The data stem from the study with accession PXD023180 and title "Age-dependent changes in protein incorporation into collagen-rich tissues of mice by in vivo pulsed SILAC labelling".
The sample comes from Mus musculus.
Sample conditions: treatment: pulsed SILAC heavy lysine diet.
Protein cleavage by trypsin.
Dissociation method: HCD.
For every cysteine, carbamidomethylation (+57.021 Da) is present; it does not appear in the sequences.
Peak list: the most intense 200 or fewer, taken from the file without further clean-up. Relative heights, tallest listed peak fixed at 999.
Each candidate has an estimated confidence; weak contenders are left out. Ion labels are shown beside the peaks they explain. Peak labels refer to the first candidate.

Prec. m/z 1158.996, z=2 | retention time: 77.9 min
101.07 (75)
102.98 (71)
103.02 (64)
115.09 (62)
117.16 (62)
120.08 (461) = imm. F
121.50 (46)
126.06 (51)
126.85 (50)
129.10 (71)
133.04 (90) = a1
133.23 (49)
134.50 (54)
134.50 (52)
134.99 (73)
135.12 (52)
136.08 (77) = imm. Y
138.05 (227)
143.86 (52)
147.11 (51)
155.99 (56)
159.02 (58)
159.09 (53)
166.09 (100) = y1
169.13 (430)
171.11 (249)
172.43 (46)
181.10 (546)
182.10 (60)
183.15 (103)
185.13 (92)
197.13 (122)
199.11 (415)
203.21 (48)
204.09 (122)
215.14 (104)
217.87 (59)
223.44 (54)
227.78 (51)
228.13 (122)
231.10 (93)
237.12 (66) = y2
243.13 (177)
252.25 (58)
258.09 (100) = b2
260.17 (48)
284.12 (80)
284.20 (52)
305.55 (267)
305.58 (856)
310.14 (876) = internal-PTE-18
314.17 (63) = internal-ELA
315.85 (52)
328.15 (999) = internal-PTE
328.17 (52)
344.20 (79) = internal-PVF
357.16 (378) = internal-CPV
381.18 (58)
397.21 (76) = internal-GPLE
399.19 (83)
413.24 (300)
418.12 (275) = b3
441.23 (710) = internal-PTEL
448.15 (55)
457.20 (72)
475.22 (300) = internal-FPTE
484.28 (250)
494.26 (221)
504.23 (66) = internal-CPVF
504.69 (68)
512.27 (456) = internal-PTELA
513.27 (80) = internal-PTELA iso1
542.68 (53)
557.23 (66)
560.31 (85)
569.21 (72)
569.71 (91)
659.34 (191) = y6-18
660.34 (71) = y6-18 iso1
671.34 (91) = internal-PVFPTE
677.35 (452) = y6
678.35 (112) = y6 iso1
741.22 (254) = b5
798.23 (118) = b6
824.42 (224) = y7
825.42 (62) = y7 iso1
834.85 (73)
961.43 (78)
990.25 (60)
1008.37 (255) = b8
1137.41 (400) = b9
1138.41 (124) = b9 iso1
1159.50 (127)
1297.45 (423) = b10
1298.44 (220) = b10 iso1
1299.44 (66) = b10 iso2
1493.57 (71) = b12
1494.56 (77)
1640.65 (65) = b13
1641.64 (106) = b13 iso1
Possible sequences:
#1 CPCCYGPLECPVFPTELAF [0.98]
Modified residues: only the fixed ones
Calculated monoisotopic mass: 2315.9724 Da
Matched intensity: 53%
Source protein: Collagen alpha-3(VI) chain (Col6a3, E9PWQ3)
Protein positions: 2384-2402
Species: Mus musculus
Observed mass: 2315.977 Da
Termini: one end was not made by the enzyme
Stretches of unproven order: C1-P2, C4-Y5, P7-L8, P11-V12, P14-L17